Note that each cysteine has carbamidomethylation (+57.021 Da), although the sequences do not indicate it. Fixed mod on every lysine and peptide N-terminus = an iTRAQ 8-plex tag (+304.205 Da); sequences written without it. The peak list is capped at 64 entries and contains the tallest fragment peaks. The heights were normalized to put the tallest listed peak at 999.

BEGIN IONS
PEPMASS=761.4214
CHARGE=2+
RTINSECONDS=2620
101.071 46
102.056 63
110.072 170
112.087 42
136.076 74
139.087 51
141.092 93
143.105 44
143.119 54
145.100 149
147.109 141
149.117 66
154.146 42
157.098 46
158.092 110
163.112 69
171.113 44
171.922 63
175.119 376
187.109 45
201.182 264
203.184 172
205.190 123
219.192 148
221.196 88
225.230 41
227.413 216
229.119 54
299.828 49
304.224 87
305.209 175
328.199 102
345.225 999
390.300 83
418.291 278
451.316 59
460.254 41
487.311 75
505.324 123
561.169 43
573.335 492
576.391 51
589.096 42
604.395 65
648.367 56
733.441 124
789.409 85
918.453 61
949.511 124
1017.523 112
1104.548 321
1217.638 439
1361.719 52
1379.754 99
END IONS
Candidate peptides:
1. LSVETDIN(deam)GLR (0.99)
Modifications: deamidation on N8
Calculated monoisotopic mass: 1520.8353 Da
Mass error: -4.6 ppm
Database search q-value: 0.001
Protein match: Keratin, type I cytoskeletal 19 (KRT19, A0A452FYB3)
Species: Capra hircus
Labelled peaks: {"102.06": "immonium E", "112.09": "immonium R-NH3", "143.12": "int(GL-CO)", "158.09": "y1-NH3", "171.11": "int(GL)", "175.12": "y1", "187.11": "int(SV)", "229.12": "int(VE)", "328.20": "y3-NH3", "345.23": "y3", "390.30": "a1", "418.29": "b1", "460.25": "y4", "487.31": "b2-H2O", "505.32": "b2", "573.34": "y5", "576.39": "a3", "604.40": "b3", "733.44": "b4", "789.41": "y7", "918.45": "y8", "949.51": "b6", "1017.52": "y9", "1104.55": "y10", "1217.64": "b9-NH3"}

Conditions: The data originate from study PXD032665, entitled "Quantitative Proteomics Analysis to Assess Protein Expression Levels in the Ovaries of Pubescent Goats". The biological material was derived from Capra hircus. Conditions of this sample: strain: Anhui white goat; material: ovary; itraq mix: prepubertal and pubertal ovaries. Peptides were produced with trypsin as the protease. Data acquired on Q Exactive HF.